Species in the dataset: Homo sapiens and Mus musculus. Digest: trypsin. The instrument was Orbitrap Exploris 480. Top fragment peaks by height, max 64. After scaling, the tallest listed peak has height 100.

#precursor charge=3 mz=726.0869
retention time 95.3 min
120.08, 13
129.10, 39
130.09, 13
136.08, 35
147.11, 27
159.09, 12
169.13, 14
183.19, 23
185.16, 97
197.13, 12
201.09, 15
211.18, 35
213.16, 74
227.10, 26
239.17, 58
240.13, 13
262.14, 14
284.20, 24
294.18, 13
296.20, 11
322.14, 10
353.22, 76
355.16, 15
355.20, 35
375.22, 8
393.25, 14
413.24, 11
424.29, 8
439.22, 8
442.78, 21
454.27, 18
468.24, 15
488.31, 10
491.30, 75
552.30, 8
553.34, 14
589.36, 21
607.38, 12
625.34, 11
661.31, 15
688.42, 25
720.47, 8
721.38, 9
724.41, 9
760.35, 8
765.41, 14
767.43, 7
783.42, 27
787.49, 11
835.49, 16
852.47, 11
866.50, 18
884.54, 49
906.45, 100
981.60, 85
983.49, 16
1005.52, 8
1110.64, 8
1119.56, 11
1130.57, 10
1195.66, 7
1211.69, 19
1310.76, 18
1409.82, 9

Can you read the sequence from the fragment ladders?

The precursor is at m/z 726.0869, its charge is 3+, and its neutral mass is 2175.239 Da.

Start at 19.018 (water plus a proton) and follow the y series from the C-terminus:
y1 147.11: +128.09 = K
y2 262.14: +115.03 = D
y3 375.22: +113.08 = L/I
y4 488.31: +113.09 = L/I
y5 589.36: +101.05 = T
y6 688.42: +99.06 = V
y7 787.49: +99.07 = V
y8 884.54: +97.05 = P
y9 981.60: +97.06 = P
y10 1110.64: +129.04 = E
y11 1211.69: +101.05 = T
y12 1310.76: +99.07 = V
y13 1409.82: +99.06 = V
From the final y ion to the whole peptide (MH+): 766.43 = an unresolved gap

Reading from the N-terminal end, the b series starts at a proton (1.007):
b2 213.16: +212.15 = a gap that may be L/I + V (this step gives no order)
b3 284.20: +71.04 = A
b4 413.24: +129.04 = E
b ion 767.43: +354.19 = an unresolved gap
b ion 866.50: +99.07 = V
b ion 1195.66: +329.16 = an unresolved gap

Partial sequence: [gap 212.15]AE[gap 354.19]VVTEPPVVTLLDK. L = Leu or Ile.

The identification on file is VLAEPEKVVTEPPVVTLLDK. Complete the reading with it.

212.15: VL, 212.152 by calculation
354.19: PEK, 354.190 by calculation
Total: 2175.240 Da calculated, 2175.239 Da from the precursor.

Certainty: 99%
What each peak is: [(147.11, "y1 +K"), (262.14, "y2 +D"), (375.22, "y3 +L"), (488.31, "y4 +L"), (589.36, "y5 +T"), (688.42, "y6 +V"), (787.49, "y7 +V"), (884.54, "y8 +P"), (442.78, "y8++"), (981.60, "y9 +P"), (491.30, "y9++"), (1110.64, "y10 +E"), (1211.69, "y11 +T"), (1310.76, "y12 +V"), (1409.82, "y13 +V"), (213.16, "b2 +VL"), (284.20, "b3 +A"), (413.24, "b4 +E"), (767.43, "b7 +PEK"), (866.50, "b8 +V"), (1195.66, "b11 +VTE"), (129.10, "y1-H2O"), (130.09, "y1-NH3"), (185.16, "a2"), (169.13, "internal PV-CO"), (197.13, "internal PV"), (201.09, "internal AE"), (227.10, "internal EP"), (294.18, "internal PPV"), (296.20, "internal PVV"), (355.20, "internal PEK"), (393.25, "internal PPVV"), (454.27, "internal PEKV"), (553.34, "internal PEKVV"), (607.38, "internal PPVVTL")]